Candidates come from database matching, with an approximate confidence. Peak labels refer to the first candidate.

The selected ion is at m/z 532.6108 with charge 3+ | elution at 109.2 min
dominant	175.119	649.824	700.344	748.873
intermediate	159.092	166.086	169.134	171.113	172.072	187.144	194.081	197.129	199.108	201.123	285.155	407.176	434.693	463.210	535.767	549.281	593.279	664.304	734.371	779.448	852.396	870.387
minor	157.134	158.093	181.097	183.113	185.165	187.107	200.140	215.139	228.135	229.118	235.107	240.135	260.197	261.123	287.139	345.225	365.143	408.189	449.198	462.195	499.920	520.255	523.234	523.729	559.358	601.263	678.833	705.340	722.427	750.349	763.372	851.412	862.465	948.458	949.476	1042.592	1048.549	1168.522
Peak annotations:
| m/z | ion |
|---|---|
| 175.119 | y1 |
| 549.281 | y4 |
| 664.304 | y5 |
| 763.372 | y6 |
| 949.476 | y8 |
| 1048.549 | y9 |
| 593.279 | y10(2+) |
| 649.824 | y11(2+) |
| 700.344 | y12(2+) |
| 748.873 | y13(2+) |
| 197.129 | b2 |
| 734.371 | b7 |
| 158.093 | y1-NH3 |
| 1168.522 | y10-NH3 |
| 169.134 | a2 |
| 449.198 | int(PTID(+21.98)) |
Best hit: VPTIDVSVVDLTC(+57.02)R plus a sodium ion in place of a proton (+21.982 Da), site not determined - very likely, 90%

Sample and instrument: enzyme=trypsin. The mass spectrometer used for acquisition was Q Exactive.